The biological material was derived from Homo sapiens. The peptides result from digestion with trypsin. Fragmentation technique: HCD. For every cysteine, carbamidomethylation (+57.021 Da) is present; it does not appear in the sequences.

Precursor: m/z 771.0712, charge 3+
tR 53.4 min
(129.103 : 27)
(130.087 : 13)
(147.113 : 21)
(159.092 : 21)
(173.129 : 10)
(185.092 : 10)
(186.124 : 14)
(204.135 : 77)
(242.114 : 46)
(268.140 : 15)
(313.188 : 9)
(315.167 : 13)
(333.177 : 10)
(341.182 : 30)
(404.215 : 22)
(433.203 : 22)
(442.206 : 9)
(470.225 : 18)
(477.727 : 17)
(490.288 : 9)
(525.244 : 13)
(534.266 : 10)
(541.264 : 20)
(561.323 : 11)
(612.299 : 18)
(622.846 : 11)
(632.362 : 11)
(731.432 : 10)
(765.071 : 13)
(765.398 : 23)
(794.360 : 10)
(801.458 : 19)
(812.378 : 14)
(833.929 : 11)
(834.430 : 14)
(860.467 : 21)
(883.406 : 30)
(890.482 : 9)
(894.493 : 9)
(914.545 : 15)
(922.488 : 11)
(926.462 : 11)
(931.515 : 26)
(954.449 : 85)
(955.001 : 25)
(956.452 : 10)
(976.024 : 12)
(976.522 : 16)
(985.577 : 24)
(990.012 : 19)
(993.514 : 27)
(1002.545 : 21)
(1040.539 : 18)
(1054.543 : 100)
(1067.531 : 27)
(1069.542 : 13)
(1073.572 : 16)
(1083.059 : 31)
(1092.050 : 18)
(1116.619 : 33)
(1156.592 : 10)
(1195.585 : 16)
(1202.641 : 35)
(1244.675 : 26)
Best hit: [Gln->pyro-Glu]-QRQEWTAAIQMAIRLQAEGK
Assignment confidence: 99%
Elemental formula: C100H163N31O30S; Theoretical neutral mass: 2310.1903 Da; Error: +0.6 ppm; Explained intensity: 63%; Bonds covered: 16 of 19; Species: Homo sapiens; Residues whose order the peaks leave open: Q1-R2, Q3-E4, W5-T6
Peaks accounted for: 129.103 y1-H2O | 130.087 y1-NH3 | 147.113 y1 | 159.092 immonium W | 186.124 y2-H2O | 204.135 y2 | 268.140 b2 | 313.188 internal AIQ | 315.167 y3-H2O | 333.177 y3 | 404.215 y4 | 433.203 b7-H2O^2 | 442.206 b7^2 | 477.727 b8^2 | 525.244 b4 | 534.266 b9^2 | 622.846 y11^2 | 765.071 parent-H2O^3 | 765.398 parent-NH3^3 | 794.360 b6-H2O | 801.458 y7 | 812.378 b6 | 833.929 b14^2 | 834.430 b14^2+i | 883.406 b7 | 890.482 b15^2 | 914.545 y8 | 954.449 b8 | 985.577 y9 | 990.012 b17^2 | 1054.543 b18^2 | 1067.531 b9 | 1083.059 b19^2 | 1116.619 y10 | 1195.585 b10 | 1244.675 y11